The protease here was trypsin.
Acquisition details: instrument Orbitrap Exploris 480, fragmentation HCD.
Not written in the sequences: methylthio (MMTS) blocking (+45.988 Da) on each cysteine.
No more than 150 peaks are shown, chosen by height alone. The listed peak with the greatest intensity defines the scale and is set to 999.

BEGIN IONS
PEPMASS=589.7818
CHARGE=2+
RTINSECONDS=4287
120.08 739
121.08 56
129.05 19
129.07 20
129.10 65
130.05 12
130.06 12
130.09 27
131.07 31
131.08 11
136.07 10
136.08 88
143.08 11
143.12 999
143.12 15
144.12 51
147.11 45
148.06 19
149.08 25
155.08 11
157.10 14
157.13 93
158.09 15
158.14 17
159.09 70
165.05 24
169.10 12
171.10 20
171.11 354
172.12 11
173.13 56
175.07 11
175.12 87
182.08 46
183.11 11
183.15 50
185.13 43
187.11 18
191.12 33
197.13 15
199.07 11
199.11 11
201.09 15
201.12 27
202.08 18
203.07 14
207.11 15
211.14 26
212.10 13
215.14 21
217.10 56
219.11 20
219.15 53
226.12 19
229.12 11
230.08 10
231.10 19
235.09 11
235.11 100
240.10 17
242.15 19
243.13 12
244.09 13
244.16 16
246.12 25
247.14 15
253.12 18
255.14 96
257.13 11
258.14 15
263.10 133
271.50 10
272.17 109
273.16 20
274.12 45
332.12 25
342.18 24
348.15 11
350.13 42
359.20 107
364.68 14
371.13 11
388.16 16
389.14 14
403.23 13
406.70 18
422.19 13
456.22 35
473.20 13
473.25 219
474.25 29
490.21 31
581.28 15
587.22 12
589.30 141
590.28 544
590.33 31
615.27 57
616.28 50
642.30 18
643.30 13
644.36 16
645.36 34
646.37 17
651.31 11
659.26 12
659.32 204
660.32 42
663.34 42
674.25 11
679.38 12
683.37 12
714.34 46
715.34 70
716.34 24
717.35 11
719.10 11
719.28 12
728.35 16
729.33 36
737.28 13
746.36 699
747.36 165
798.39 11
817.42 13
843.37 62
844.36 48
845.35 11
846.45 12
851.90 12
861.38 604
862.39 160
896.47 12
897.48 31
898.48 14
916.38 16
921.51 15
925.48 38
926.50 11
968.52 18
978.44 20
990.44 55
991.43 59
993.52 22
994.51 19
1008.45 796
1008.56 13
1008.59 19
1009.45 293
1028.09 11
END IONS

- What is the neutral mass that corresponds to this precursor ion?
  1177.549 Da, which is the difference m/z − 1.00728 multiplied by 2.

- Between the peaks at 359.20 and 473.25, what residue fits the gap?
  A residue mass of 114.04, that of asparagine (N), matches the observed gap of 114.05.

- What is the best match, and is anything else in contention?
  AVFDSWNSPR
Probability correct: 99%

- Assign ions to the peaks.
  143.12: a2
1008.45: y8
120.08: imm F
746.36: y6
861.38: y7
171.11: b2
1009.45: y8 isotope
473.25: y4
659.32: y5
747.36: y6 isotope
862.39: y7 isotope
263.10: internal FD
272.17: y2
359.20: y3
235.11: internal FD-CO
255.14: y2-NH3
175.12: y1
159.09: imm W
843.37: y7-H2O
991.43: y8-NH3
121.08: imm F isotope
990.44: y8-H2O
219.15: internal VF-CO
144.12: a2 isotope
844.36: y7-NH3
274.12: internal SW
350.13: internal FDS
660.32: y5 isotope
729.33: y6-NH3
456.22: y4-NH3
474.25: y4 isotope
246.12: internal SW-CO
332.12: internal FDS-H2O
342.18: y3-NH3
202.08: internal NS
642.30: y5-NH3
388.16: internal SWN
728.35: y6-H2O
158.09: y1-NH3
247.14: internal VF
389.14: internal DSW
203.07: internal DS
364.68: y6-H2O++
643.30: y5-NH3 isotope
422.19: y7-H2O++
172.12: b2 isotope
371.13: internal DSW-H2O
175.07: internal DS-CO

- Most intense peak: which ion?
  The peak at m/z 143.12 is the ion a2, which here means the first 2 residues (AV), charge 1+, minus CO.

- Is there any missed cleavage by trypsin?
  No missed sites.

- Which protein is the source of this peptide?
  pyruvate, phosphate dikinase (AXG93_4273s1040, A0A176VEY9), residues 426 to 435; it is shared, with other genes numbering 1.